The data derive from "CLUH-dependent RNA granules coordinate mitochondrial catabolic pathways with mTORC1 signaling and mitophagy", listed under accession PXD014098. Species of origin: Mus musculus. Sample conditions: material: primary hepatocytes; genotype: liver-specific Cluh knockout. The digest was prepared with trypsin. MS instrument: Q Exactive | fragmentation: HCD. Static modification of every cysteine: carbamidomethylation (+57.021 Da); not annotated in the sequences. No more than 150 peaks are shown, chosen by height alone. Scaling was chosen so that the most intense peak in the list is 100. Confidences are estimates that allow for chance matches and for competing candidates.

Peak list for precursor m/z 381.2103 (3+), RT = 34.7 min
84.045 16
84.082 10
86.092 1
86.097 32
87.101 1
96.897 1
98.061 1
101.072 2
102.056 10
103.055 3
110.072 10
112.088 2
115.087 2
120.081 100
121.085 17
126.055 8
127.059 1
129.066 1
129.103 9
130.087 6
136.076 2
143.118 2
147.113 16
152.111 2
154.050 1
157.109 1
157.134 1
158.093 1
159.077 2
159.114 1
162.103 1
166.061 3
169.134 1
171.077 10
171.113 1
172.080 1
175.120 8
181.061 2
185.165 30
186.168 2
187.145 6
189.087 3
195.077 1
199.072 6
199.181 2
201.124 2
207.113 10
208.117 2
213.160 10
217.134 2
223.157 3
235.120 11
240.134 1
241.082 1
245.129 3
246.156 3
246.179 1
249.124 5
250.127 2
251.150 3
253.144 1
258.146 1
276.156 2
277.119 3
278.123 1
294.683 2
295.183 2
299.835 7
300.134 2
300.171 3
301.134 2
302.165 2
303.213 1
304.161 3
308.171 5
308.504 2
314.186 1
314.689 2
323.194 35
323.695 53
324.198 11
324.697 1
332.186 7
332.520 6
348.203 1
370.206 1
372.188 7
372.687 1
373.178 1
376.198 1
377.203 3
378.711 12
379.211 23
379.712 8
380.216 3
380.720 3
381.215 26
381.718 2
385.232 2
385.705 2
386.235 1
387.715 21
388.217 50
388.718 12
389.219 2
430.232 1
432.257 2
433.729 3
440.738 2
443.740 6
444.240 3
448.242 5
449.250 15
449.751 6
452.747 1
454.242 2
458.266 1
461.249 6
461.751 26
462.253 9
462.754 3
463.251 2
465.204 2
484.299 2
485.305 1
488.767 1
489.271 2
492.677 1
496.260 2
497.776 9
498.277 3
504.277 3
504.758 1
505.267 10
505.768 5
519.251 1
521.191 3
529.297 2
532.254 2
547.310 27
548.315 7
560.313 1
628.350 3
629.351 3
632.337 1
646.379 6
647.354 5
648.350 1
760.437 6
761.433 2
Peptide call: FPHLSQERK
Probability correct: 99%
Formula: C51H80N16O14
Backbone bonds with an ion: 8 of 8
Protein's organism: Mus musculus
Measured neutral mass: 1140.609 Da
Fragment assignments: 120.081 F immonium | 86.097 L/I immonium | 121.085 F immonium iso1 | 84.045 E-H2O immonium | 147.113 y1 | 449.250 y7^2 | 102.056 E immonium | 110.072 H immonium | 84.082 K-NH3 immonium | 497.776 y8^2 | 129.103 y1-H2O | 332.186 y8^3 | 299.835 y7^3 | 449.751 y7^2 iso1 | 760.437 y6 | 130.087 y1-NH3 | 332.520 y8^3 iso1 | 647.354 y5 | 498.277 y8^2 iso1 | 245.129 b2 | 300.171 y7^3 iso1 | 432.257 y3 | 440.738 y7-NH3^2 | 217.134 a2 | 761.433 y6 iso1 | 112.088 R-NH3 immonium | 152.111 y2^2 | 101.072 Q immonium | 560.313 y4 | 488.767 y8-H2O^2 | 303.213 y2 | 87.101 L/I immonium iso1 | 348.203 PHL internal